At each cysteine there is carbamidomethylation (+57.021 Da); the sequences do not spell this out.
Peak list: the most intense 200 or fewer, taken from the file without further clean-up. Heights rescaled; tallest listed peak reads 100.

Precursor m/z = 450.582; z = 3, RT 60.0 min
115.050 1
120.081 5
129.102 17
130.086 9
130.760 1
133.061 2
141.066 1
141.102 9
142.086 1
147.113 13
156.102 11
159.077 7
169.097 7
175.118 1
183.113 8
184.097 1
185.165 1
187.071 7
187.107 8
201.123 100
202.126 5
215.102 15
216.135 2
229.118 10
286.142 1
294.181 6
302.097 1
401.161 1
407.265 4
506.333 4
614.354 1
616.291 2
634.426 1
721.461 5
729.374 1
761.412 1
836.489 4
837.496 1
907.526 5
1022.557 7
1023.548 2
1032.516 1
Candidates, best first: {"DIVDADSKVLFK": "99%"}
PTMs: none
Calculated mass: 1348.7238 Da
Share of listed intensity explained: 82%
Backbone bonds with an ion: 10 of 11
Precursor neutral mass: 1348.724 Da
Identified fragments: y1+ +K at 147.113, y2+ +F at 294.181, y3+ +L at 407.265, y4+ +V at 506.333, y5+ +K at 634.426, y6+ +S at 721.461, y7+ +D at 836.489, y8+ +A at 907.526, y9+ +D at 1022.557, b2+ +DI at 229.118, y1-H2O+ at 129.102, y1-NH3+ at 130.086, a2+ at 201.123, DA-CO internal at 159.077, DA internal at 187.071, VD-CO internal at 187.107, VD internal at 215.102, SK internal at 216.135, VDA internal at 286.142, DAD internal at 302.097, F immonium at 120.081, a2+ M+1 at 202.126, y7+ M+1 at 837.496

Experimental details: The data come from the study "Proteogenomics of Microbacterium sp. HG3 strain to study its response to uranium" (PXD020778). Sample source (organism): Microbacterium sp. Recorded for this sample: strain: HG3. Digestion protease: trypsin. The mass spectrometer used for acquisition was Q Exactive HF.